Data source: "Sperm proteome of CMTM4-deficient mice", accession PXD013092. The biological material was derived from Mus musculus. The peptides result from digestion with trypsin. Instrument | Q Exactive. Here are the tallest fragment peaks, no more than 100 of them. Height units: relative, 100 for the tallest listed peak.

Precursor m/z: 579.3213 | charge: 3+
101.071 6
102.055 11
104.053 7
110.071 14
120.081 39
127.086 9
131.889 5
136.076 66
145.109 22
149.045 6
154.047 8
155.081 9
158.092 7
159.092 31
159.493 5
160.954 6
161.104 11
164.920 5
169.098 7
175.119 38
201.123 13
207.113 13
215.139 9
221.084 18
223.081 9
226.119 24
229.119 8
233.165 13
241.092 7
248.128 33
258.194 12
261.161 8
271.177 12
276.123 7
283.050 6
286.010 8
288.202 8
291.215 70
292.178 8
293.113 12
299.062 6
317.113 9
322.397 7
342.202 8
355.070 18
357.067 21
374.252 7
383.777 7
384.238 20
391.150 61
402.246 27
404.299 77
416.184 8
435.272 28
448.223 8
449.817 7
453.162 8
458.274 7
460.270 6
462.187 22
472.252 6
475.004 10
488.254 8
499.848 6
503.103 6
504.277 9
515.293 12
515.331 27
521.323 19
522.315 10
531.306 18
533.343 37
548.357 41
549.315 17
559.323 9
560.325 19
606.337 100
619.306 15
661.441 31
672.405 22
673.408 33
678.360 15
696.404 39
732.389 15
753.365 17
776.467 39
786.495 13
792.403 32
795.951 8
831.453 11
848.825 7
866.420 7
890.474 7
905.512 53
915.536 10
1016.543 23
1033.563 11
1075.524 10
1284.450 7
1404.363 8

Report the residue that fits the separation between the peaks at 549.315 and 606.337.
Between the peaks lies a gap of 57.022, matching glycine (G), for which the residue mass is 57.021.

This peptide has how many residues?
Length: 14 residues.

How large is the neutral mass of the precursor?
1734.942 Da, i.e. (m/z − 1.00728) × 3.

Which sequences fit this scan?
- [+144.1021]-IGSFGPQEDLLFLR 99%

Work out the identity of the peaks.
606.337 [b5] | 905.512 [y7] | 548.357 [y4] | 120.081 [F immonium] | 776.467 [y6] | 175.119 [y1] | 661.441 [y5] | 435.272 [y3] | 402.246 [b3] | 1016.543 [y8-NH3] | 145.109 [whole tag] | 384.238 [b3-H2O] | 521.323 [a4] | 531.306 [b4-H2O] | 549.315 [b4] | 271.177 [y2-NH3] | 258.194 [b1] | 102.055 [E immonium] | 1033.563 [y8] | 831.453 [b7] | 1075.524 [b9] | 342.202 [int. DLL] | 288.202 [y2] | 158.092 [y1-NH3] | 374.252 [a3] | 101.071 [Q immonium]

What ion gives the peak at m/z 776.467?
For m/z 776.467, the assignment is y6: the last 6 residues (DLLFLR), charge 1+.

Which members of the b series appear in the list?
b1, b3, b4, b5, b7 and b9.